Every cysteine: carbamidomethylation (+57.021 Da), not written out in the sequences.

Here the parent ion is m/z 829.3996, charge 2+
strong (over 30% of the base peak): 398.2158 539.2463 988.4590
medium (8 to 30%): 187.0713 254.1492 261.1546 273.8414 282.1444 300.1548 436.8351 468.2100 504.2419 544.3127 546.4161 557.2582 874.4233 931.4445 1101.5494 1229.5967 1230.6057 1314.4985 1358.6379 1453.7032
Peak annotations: 261.1546 -> y2+ +NK; 398.2158 -> y3+ +H; 874.4233 -> y7+; 931.4445 -> y8+ +G; 988.4590 -> y9+ +G; 1101.5494 -> y10+ +I; 1229.5967 -> y12+ +GA; 1358.6379 -> y13+ +E; 187.0713 -> b2+ +EG; 300.1548 -> b3+ +I; 557.2582 -> b6+ +EGA; 1453.7032 -> y14-H2O+; 282.1444 -> b3-H2O+; 468.2100 -> b5-H2O+; 539.2463 -> b6-H2O+; 1230.6057 -> y12+ 13C
ID: EGIEGAIGGNAYQHNK
Confidence: confident
Next best: none
Modified residues: none
Calculated monoisotopic mass: 1656.7856 Da
Matched intensity: 83%
Organism: Nematostella vectensis
Precursor neutral mass: 1656.785 Da

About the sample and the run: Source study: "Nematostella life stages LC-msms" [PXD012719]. organism=Nematostella vectensis. The protease used was trypsin. Measured on Q Exactive (HCD).